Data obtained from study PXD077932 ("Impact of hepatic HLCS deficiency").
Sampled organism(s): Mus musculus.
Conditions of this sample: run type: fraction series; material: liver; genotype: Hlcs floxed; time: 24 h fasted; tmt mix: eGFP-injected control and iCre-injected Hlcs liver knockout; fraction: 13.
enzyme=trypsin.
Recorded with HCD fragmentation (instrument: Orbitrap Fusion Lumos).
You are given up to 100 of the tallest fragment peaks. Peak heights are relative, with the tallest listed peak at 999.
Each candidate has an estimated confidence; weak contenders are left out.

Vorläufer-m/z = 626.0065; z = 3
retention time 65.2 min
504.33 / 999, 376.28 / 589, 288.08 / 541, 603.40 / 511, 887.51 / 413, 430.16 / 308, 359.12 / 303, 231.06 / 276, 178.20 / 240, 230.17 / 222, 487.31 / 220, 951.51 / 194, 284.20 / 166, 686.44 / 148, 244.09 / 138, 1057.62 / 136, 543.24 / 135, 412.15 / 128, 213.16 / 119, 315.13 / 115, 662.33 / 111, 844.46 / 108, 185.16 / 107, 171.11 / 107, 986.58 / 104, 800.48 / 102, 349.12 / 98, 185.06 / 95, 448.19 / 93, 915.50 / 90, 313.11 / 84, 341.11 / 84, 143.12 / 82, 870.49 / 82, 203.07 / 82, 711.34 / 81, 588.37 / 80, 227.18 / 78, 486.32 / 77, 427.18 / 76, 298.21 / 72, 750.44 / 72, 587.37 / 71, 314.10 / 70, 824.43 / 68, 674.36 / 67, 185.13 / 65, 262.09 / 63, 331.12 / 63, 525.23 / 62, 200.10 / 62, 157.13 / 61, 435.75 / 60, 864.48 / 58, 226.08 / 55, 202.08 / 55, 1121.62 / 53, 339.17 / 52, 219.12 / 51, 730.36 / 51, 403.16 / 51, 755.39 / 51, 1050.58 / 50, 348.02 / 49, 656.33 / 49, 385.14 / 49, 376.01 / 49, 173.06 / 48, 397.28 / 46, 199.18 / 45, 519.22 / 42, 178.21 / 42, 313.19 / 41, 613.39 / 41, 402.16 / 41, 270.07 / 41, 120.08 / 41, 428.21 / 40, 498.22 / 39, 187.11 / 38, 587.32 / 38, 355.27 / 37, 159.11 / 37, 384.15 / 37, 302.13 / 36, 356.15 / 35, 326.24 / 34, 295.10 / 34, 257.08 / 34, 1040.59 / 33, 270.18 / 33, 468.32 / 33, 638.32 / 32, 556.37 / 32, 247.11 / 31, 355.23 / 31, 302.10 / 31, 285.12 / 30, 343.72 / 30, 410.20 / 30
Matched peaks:
- internal-VA-CO, 143.12
- internal-AI-CO, 157.13
- internal-VS-CO, 159.11
- internal-VA, 171.11
- internal-DG, 173.06
- internal-AI, 185.13
- internal-LV-CO, 185.16
- internal-VS, 187.11
- internal-IL-CO, 199.18
- internal-GAA, 200.10
- internal-SN, 202.08
- a(2)+, 203.07
- internal-LV, 213.16
- internal-M[Oxidation]V-CO, 219.12
- internal-IL, 227.18
- whole tag, 230.17
- b(2)+, 231.06
- internal-DGA, 244.09
- internal-M[Oxidation]V, 247.11
- internal-NM[Oxidation], 262.09
- b(3)-H2O+, 270.07
- internal-VAV, 270.18
- internal-LVA, 284.20
- b(3)+, 288.08
- internal-AIL, 298.21
- internal-GAAI, 313.19
- internal-DGAA, 315.13
- internal-ILV, 326.24
- a(4)+, 331.12
- b(4)-H2O+, 341.11
- internal-SNM[Oxidation], 349.12
- b(4)+, 359.12
- y(1)+, 376.28
- internal-AILV, 397.28
- a(5)+, 402.16
- b(5)-H2O+, 412.15
- b(5)+, 430.16
- internal-VSNM[Oxidation], 448.19
- y(2)-H2O+, 486.32
- y(2)-NH3+, 487.31
- y(2)+, 504.33
- b(6)-H2O+, 525.23
- b(6)+, 543.24
- y(3)+, 603.40
- b(7)-H2O+, 638.32
- b(7)+, 656.33
- y(4)-CH4SO+, 686.44
- y(4)+, 750.44
- b(8)+, 755.39
- y(5)-CH4SO+, 800.48
- y(5)+, 864.48
- y(6)-CH4SO+, 887.51
- y(6)+, 951.51
- y(7)-CH4SO+, 986.58
- y(7)+, 1050.58
- y(8)-CH4SO+, 1057.62
- y(8)+, 1121.62
Best candidate: DDGAAILVAVSNM[Oxidation]VQK[TMT6plex]
Reliability: 99%
Modified residues: oxidation on M13 and a TMT 6/10/11-plex tag on K16 | Calculated mass: 1874.9975 Da | Bond coverage: 14 of 15 | Protein match: NADH-ubiquinone oxidoreductase 75 kDa subunit, mitochondrial (Ndufs1, Q91VD9) | Taxon: Mus musculus | Measured neutral mass: 1874.998 Da | Order not fixed by the main ion series: none